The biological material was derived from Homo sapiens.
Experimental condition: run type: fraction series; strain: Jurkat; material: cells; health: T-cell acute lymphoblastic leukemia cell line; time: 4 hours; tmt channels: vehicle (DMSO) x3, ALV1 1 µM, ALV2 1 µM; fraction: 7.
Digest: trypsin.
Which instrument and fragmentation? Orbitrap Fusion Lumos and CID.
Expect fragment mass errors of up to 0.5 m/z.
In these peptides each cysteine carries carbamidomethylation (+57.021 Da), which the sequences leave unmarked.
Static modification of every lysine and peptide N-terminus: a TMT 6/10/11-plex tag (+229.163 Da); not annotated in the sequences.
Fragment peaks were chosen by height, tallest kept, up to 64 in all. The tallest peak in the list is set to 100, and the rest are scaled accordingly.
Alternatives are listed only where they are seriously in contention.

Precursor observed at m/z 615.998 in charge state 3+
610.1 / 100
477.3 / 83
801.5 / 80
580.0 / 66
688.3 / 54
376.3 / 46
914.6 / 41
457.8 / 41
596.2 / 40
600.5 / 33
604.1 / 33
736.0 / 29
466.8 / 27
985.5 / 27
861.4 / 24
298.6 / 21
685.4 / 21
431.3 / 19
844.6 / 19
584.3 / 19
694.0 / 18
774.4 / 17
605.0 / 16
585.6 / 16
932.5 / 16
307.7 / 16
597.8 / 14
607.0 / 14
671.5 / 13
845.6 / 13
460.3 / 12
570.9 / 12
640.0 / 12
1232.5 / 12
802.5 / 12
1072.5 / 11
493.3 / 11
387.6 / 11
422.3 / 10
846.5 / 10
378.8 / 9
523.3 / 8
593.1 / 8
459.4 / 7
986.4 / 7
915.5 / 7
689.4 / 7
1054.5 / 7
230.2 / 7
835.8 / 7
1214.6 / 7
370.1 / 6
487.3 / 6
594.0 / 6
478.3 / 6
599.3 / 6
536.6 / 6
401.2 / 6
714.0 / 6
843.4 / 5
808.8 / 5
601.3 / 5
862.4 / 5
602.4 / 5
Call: DDLDLIASCHTK
Confidence in the match: 99%
Chemical formula: C73[13C]8H134N18[15N]2O26S; Theoretical neutral mass: 1844.9708 Da; Backbone bonds with an ion: 9 of 11; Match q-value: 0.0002; Observed mass: 1844.972 Da
What each peak is: {"prec-18^3": 610.1, "y2": 477.3, "b5": 801.5, "y8^2": 580.0, "b4": 688.3, "y1": 376.3, "b6": 914.6, "b6^2": 457.8, "b11^2": 736.0, "y6^2": 466.8, "b7": 985.5, "y5": 861.4, "y5^2": 431.3, "y10^2": 694.0, "y4": 774.4, "y6": 932.5, "y3^2": 307.7, "b2": 460.3, "y8-18^2": 570.9, "b9": 1232.5, "b5+i": 802.5, "b8": 1072.5, "b7^2": 493.3, "y7^2": 523.3, "y2-18": 459.4, "b7+i": 986.4, "b6+i": 915.5, "b4+i": 689.4, "b8-18": 1054.5, "b9-18": 1214.6, "y2+i": 478.3, "b5^2": 401.2, "y5-18": 843.4, "y5+i": 862.4}